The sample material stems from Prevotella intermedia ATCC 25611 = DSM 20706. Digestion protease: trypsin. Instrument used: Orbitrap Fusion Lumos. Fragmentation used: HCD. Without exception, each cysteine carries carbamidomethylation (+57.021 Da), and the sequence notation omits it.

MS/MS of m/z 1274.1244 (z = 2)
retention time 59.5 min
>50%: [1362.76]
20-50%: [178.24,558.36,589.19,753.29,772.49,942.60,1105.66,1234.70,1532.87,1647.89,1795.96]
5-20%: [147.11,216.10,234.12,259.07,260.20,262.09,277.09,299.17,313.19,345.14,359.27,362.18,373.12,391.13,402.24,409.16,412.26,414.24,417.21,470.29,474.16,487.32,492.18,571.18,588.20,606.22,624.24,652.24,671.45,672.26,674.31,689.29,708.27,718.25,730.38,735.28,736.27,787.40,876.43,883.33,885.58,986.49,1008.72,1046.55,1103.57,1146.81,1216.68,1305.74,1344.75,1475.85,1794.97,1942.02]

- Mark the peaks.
  1362.76 (y13), 1532.87 (y15), 558.36 (y5), 772.49 (y7), 1105.66 (y10), 1647.89 (y16), 1234.70 (y11), 942.60 (y9), 753.29 (b6), 1795.96 (y17 isotope), 589.19 (b5-NH3), 487.32 (y4), 373.12 (int. NEM(+15.99)-H2O), 260.20 (y2), 345.14 (b3), 1794.97 (y17), 671.45 (y6), 736.27 (b6-NH3), 492.18 (b4), 216.10 (b2), 391.13 (int. NEM(+15.99)), 1305.74 (y12), 277.09 (int. EM(+15.99)), 885.58 (y8), 299.17 (int. AQV), 147.11 (y1), 606.22 (b5), 689.29 (b6-CH4SO), 359.27 (y3), 409.16 (int. M(+15.99)NF), 735.28 (b6-H2O), 1475.85 (y14), 1344.75 (y13-H2O), 412.26 (int. LAQV), 588.20 (b5-H2O), 259.07 (int. EM(+15.99)-H2O), 262.09 (int. M(+15.99)N), 883.33 (b7-NH3), 414.24 (int. TLAQ), 1942.02 (y18), 1216.68 (y11-H2O), 313.19 (int. LAQ), 474.16 (b4-H2O), 470.29 (y4-NH3)

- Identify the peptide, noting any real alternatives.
  TNEM(+15.99)NFFDGIGAEYGLTLAQVIK [secure, 99%]